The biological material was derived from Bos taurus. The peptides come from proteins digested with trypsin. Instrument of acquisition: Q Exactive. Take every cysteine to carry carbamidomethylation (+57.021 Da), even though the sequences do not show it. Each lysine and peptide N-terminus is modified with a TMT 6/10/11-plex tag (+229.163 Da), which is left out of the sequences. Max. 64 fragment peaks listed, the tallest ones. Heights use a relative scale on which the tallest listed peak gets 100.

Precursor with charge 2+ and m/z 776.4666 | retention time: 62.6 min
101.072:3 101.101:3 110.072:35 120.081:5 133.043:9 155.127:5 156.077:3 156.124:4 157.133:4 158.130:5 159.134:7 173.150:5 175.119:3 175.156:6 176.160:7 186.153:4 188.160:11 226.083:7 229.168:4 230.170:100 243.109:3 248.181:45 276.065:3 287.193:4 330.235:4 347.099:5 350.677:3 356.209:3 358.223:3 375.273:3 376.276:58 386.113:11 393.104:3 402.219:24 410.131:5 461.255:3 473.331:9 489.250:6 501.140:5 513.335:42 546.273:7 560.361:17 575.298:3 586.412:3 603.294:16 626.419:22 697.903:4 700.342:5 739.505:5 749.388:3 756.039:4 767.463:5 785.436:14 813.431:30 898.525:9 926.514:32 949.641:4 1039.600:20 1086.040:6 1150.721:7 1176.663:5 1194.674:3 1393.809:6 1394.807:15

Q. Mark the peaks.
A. y1 at 376.28, y2 at 513.34, y3 at 626.42, y4 at 739.51, y6 at 949.64, y9 at 1150.72, b1 at 287.19, b2 at 402.22, b3 at 489.25, b4 at 546.27, b5 at 603.29, b6 at 700.34, b7 at 813.43, b8 at 926.51, b9 at 1039.60, b10 at 1176.66, a3 at 461.26, a5 at 575.30, a7 at 785.44, a8 at 898.53, p-H2O++ at 767.46, imm H at 110.07, tag ion at 230.17

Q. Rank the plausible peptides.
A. GDSGGPLIIHK
Confidence: almost certain, 99%
Lower-ranked matches: none

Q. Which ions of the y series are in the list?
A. y1, y2, y3, y4, y6 and y9.